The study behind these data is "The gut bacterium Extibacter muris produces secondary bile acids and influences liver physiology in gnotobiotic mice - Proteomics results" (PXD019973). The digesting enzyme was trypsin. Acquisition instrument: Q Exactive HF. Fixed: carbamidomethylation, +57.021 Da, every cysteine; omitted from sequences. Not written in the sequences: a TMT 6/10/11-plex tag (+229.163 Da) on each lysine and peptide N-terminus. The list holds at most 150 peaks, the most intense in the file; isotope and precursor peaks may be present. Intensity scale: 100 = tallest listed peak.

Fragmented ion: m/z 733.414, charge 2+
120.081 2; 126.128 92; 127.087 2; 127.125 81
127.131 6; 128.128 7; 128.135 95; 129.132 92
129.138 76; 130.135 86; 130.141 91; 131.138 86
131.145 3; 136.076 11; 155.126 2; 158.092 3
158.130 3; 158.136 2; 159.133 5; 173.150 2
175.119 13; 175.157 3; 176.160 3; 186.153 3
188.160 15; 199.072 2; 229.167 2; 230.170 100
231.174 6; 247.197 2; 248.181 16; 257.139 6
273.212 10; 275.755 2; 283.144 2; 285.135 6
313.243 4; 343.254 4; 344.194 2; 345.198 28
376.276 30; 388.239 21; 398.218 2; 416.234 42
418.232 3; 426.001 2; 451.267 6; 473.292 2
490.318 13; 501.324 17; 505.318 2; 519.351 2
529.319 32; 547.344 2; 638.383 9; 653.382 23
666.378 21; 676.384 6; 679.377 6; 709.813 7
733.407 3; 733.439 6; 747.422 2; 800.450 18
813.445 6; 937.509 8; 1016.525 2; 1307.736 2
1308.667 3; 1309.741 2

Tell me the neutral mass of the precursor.
1464.813 Da, i.e. (m/z − 1.00728) × 2.

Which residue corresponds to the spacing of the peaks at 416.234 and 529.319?
The separation is 113.085, consistent with leucine or isoleucine (L/I) at residue mass 113.084.

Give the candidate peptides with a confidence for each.
DAIHFYNK 99%

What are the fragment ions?
120.081: Imm-F | 126.128: reporter | 127.125: reporter | 127.131: reporter | 128.128: reporter | 128.135: reporter | 129.132: reporter | 129.138: reporter | 130.135: reporter | 130.141: reporter | 131.138: reporter | 131.145: reporter | 136.076: Imm-Y | 230.170: cleaved tag | 231.174: cleaved tag isotope | 257.139: internal HF-CO | 285.135: internal HF | 345.198: b(1) | 376.276: y(1) | 388.239: a(2) | 398.218: internal IHF | 416.234: b(2) | 473.292: y(2)-NH3 | 490.318: y(2) | 501.324: a(3) | 529.319: b(3) | 638.383: a(4) | 653.382: y(3) | 666.378: b(4) | 800.450: y(4) | 813.445: b(5) | 937.509: y(5)

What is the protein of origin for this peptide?
Stress-induced-phosphoprotein 1 (Stip1, Q60864), residues 318 to 325.